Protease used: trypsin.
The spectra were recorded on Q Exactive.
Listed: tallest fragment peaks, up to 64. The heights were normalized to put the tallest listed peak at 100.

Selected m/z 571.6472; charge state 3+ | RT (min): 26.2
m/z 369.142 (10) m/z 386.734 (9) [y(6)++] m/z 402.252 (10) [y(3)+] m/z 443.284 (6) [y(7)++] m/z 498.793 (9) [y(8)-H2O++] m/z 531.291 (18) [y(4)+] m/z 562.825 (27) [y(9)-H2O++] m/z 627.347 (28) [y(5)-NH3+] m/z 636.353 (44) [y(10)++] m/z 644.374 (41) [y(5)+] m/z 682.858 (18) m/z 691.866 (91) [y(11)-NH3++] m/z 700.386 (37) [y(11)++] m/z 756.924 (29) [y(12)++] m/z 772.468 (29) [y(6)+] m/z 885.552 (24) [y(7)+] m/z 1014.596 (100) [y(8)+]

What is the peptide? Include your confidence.
1) EALQEQELKLEQVR	almost certain

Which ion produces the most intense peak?
The ion y(8)+ gives the peak at m/z 1014.596; it corresponds to the last 8 residues (ELKLEQVR), charge 1+.

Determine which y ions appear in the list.
y3, y4, y5, y6, y7, y8, y10, y11 and y12.

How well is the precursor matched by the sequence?
The m/z calculates to 571.6441, so the error is +5.4 ppm.